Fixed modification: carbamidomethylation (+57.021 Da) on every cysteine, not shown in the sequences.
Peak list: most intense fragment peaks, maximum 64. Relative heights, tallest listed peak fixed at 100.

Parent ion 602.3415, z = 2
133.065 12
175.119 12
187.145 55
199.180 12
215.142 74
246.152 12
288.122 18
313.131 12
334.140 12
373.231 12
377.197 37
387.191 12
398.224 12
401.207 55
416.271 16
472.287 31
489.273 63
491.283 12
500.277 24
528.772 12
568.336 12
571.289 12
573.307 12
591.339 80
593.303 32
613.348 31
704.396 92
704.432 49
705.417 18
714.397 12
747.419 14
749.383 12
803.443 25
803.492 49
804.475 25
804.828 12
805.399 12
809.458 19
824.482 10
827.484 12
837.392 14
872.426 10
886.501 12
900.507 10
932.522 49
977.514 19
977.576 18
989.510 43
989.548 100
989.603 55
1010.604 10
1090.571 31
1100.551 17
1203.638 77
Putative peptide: LTGEVLTLMAR
How sure: 0.99
Calculated monoisotopic mass: 1202.6693 Da
Bond coverage: 10 of 10
Neutral mass: 1202.668 Da
Order taken from the database: none
Ions assigned: 175.119 [y1] | 246.152 [y2] | 377.197 [y3] | 591.339 [y5] | 704.396 [y6] | 803.492 [y7] | 932.522 [y8] | 989.548 [y9] | 1090.571 [y10] | 215.142 [b2] | 401.207 [b4] | 500.277 [b5] | 613.348 [b6] | 714.397 [b7] | 827.484 [b8] | 573.307 [y5-H2O] | 809.458 [b8-H2O] | 187.145 [a2] | 288.122 [int. TGE] | 387.191 [int. TGEV]

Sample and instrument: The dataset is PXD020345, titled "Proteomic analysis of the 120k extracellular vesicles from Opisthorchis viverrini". Taxonomy: Opisthorchis viverrini. The sample: material: 120k extracellular vesicles from adult worm excretory/secretory products; medium: RPMI 1640 with 1% glucose; extract: intravesicular cargo proteins (sonication release); fraction: gel slice 3. Digestion enzyme: trypsin. Instrument | TripleTOF 6600.